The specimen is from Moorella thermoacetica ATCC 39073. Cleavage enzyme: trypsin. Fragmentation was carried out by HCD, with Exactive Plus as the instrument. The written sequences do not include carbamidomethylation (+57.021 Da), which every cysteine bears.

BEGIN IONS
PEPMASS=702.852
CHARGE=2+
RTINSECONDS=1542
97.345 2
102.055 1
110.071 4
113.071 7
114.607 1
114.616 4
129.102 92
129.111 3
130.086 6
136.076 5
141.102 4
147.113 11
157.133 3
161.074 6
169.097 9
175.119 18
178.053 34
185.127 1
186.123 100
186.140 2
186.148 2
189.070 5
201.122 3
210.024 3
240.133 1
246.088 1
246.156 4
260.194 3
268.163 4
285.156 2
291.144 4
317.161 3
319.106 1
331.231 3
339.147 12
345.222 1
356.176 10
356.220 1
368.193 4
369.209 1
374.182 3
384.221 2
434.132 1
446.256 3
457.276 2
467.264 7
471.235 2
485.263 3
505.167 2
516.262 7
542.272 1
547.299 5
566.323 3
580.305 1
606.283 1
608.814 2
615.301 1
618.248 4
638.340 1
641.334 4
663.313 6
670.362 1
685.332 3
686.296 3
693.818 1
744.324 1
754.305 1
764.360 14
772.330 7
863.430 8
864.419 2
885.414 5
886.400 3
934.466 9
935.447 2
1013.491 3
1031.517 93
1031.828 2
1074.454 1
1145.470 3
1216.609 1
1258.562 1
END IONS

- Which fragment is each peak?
  y1 +K = 147.113, y2 +I = 260.194, y3 +A = 331.231, y4 +D = 446.256, y5 +C = 606.283, y6 +G = 663.313, y7 +T = 764.360, y8 +V = 863.430, y9 +A = 934.466, y10 +P = 1031.517, y10(2+) = 516.262, y11(2+) +K = 580.305, y12 +G = 1216.609, y12(2+) = 608.814, b2 +GM = 189.070, b3 +G = 246.088, b4 +K = 374.182, b5 +P = 471.235, b6 +A = 542.272, b7 +V = 641.334, b11 = 1074.454, b13 +AI = 1258.562, y1-H2O = 129.102, y1-NH3 = 130.086, y10-H2O = 1013.491, b4-H2O = 356.176, a2 = 161.074, int PAV = 268.163, int MGK = 317.161, int TGC = 319.106, int PAVT = 369.209, int TGCD = 434.132

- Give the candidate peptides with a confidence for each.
  GMGKPAVTGCDAIK (secure, 99%)

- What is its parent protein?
  Pyruvate, phosphate dikinase (Moth_0607, Q2RKV2), residues 461 to 474; it is shared, with other genes numbering 1.

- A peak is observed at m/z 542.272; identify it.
  The ion b6 accounts for m/z 542.272: the first 6 residues (GMGKPA), charge 1+.